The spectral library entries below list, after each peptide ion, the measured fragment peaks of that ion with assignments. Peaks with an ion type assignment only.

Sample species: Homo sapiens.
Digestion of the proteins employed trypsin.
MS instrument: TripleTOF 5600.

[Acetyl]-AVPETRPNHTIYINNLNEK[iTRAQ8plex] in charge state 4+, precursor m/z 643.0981
* 110.073 17 [Imm-H]
* 136.077 18 [Imm-Y]
* 185.128 15 [a2]
* 199.108 10 [PE-CO internal]
* 213.124 23 [b2]
* 227.101 9 [PE internal]
* 229.094 12 [NN internal]
* 249.161 30 [IY-CO internal]
* 277.155 15 [IY internal]
* 305.211 17 [cleaved tag]
* 451.315 76 [y1]
* 562.343 26 [y2-H2O]
* 573.295 11 [b10 2+]
* 580.358 42 [y2]
* 677.373 28 [y14 3+]
* 694.401 100 [y3]
* 711.371 6 [b12 2+]
* 767.908 8 [b13 2+]
* 824.935 8 [b14 2+]
* 889.439 10 [b8-H2O]
* 907.457 9 [b8]
* 1018.535 7 [y6-NH3]
* 1044.521 6 [b9]
* 1127.561 9 [b10-H2O]
* 1258.654 9 [b11]
* 1762.898 16 [b15]
Estimated confidence: near certain, 99%

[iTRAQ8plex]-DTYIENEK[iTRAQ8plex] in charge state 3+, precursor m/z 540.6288
* 102.055 16 [Imm-E]
* 136.077 80 [Imm-Y]
* 305.212 26 [cleaved tag]
* 420.241 52 [b1]
* 451.314 71 [y1]
* 503.276 32 [b2-H2O]
* 521.286 39 [b2]
* 562.347 14 [y2-H2O]
* 580.346 10 [y2]
* 656.359 40 [a3]
* 666.338 16 [b3-H2O]
* 684.341 100 [b3]
* 694.409 14 [y3]
* 769.430 10 [a4]
* 797.419 18 [b4]
* 806.428 14 [y4-NH3]
* 823.441 14 [y4]
* 926.461 10 [b5]
* 1040.509 4 [b6]
Estimated confidence: near certain, 99%

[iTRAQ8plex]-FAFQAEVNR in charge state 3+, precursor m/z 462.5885
* 101.072 7 [Imm-Q]
* 112.088 7 [Imm-R-NH3]
* 158.092 13 [y1-NH3]
* 175.120 27 [y1]
* 272.137 17 [y2-NH3]
* 276.137 9 [FQ internal]
* 289.162 6 [y2]
* 305.213 17 [cleaved tag]
* 371.206 6 [y3-NH3]
* 388.235 27 [y3]
* 424.286 19 [a1]
* 452.279 100 [b1]
* 495.319 11 [a2]
* 499.263 7 [y4-H2O]
* 517.276 30 [y4]
* 523.318 91 [b2]
* 588.316 55 [y5]
* 642.389 10 [a3]
* 670.398 10 [b3]
* 699.346 24 [y6-NH3]
* 716.372 18 [y6]
Estimated confidence: near certain, 99%